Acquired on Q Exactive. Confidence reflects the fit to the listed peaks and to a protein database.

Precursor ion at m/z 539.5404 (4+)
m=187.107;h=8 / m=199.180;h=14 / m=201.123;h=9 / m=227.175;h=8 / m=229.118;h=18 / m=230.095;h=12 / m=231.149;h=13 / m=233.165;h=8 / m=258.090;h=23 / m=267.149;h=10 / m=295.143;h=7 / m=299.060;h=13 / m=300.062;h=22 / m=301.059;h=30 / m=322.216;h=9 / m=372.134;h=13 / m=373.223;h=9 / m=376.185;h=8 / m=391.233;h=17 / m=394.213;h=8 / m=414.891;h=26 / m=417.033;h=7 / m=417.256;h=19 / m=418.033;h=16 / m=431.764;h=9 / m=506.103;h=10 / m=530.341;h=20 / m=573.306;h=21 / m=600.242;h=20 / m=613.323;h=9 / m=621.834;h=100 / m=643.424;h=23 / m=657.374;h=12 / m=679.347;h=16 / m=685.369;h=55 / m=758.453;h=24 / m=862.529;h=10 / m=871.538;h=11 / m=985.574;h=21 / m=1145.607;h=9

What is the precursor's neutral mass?
Multiplying (m/z − 1.00728) by 4 gives a neutral mass of 2154.132 Da.

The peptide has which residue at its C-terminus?
Lysine (K).

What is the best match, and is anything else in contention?
KYVFFLDPC(cam)NLDLINRK - very high

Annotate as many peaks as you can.
y3 = 417.256; y4 = 530.341; y5 = 643.424; y5++ = 322.216; y6 = 758.453; y7 = 871.538; y8 = 985.574; y9 = 1145.607; y9++ = 573.306; y10++ = 621.834; y10+++ = 414.891; y11++ = 679.347; b3 = 391.233; b5 = 685.369; y10-NH3++ = 613.323; b3-H2O = 373.223; a5 = 657.374; int(LI-CO) = 199.180; int(LD-CO) = 201.123; int(LI) = 227.175; int(LD) = 229.118; int(PC(cam)-CO) = 230.095; int(PC(cam)) = 258.090; int(FF-CO) = 267.149; int(FF) = 295.143; int(PC(cam)N) = 372.134; int(FLD) = 376.185; int(VFF) = 394.213; int(PC(cam)NLD) = 600.242

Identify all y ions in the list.
y3, y4, y5, y6, y7, y8, y9, y10 and y11.

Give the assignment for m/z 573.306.
mz=573.306; ion=y9++; description=the last 9 residues (CNLDLINRK), charge 2+